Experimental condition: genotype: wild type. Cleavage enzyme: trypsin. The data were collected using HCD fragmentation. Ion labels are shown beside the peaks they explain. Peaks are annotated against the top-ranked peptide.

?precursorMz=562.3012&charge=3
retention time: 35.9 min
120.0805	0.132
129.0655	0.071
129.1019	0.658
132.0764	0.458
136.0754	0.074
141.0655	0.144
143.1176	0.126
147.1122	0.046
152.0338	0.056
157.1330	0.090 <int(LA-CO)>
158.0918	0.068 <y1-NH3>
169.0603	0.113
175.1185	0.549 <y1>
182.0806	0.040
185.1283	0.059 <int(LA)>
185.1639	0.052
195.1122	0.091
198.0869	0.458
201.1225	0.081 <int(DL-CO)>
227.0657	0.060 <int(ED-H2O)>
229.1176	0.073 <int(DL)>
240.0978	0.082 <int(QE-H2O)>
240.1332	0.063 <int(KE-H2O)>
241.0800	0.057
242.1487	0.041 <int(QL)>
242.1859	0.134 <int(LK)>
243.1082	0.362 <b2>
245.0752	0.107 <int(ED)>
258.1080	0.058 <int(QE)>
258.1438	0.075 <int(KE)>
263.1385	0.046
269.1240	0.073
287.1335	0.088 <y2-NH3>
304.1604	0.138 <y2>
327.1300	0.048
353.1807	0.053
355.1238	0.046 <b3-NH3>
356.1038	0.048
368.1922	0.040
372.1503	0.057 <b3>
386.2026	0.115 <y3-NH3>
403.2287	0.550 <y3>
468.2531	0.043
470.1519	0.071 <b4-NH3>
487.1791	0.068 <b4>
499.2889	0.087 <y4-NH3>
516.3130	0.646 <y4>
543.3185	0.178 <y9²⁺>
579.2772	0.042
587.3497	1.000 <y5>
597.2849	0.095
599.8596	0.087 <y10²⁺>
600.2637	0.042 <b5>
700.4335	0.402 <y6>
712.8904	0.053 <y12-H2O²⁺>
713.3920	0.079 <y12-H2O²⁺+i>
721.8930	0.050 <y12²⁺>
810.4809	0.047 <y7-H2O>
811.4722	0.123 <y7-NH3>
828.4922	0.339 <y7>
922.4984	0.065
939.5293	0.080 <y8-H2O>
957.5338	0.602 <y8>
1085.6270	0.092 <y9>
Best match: (cam)-GQEDLKEQLAIVER (0.75); something unlisted (0.25)
Observed mass: 1683.882 Da